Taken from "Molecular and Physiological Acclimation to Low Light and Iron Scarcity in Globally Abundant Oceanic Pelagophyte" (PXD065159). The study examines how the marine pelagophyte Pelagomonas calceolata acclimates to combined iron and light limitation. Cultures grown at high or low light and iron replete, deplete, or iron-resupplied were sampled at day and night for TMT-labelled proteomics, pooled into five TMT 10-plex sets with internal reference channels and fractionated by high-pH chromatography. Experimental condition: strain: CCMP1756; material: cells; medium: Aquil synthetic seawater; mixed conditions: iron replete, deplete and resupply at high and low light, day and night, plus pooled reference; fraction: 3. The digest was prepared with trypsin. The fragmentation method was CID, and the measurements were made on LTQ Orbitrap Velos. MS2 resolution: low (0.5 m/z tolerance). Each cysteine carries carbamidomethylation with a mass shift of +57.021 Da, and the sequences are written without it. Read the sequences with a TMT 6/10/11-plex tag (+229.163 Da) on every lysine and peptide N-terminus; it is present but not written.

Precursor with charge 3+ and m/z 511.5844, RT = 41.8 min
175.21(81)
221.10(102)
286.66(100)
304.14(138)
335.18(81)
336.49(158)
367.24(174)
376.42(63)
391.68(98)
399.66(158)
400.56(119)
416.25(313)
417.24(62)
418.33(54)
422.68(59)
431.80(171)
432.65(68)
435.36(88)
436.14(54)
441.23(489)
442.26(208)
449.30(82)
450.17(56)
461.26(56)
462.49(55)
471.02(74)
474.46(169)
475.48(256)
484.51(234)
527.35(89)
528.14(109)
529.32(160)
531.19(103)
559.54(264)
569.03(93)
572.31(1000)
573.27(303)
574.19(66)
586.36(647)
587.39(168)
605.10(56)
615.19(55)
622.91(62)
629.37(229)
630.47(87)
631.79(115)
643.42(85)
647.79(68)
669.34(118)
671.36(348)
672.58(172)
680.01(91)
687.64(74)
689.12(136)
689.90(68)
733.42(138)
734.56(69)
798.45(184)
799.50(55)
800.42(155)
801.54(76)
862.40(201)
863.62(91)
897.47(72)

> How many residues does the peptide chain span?
11 residues in total.

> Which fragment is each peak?
175.21 = y1 +R, 304.14 = y2 +E, 441.23 = y3 +H, 221.10 = y3++, 572.31 = y4 +M, 286.66 = y4++, 671.36 = y5 +V, 336.49 = y5++, 800.42 = y6 +E, 474.46 = y7++ +M[Oxidation], 559.54 = y9++ +LG, 416.25 = b2 +AD, 529.32 = b3 +L, 586.36 = b4 +G, 733.42 = b5 +M[Oxidation], 367.24 = b5++, 862.40 = b6 +E, 431.80 = b6++, 680.01 = b10++, 422.68 = b6-H2O++, 417.24 = b2 iso1, 573.27 = y4 iso1, 587.39 = b4 iso1, 734.56 = b5 iso1, 801.54 = y6 iso1

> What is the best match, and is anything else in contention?
ADLGM[Oxidation]EVMHER
How sure: near certain

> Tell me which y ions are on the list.
y1, y2, y3, y4, y5, y6, y7 and y9.

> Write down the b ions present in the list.
b2, b3, b4, b5, b6 and b10.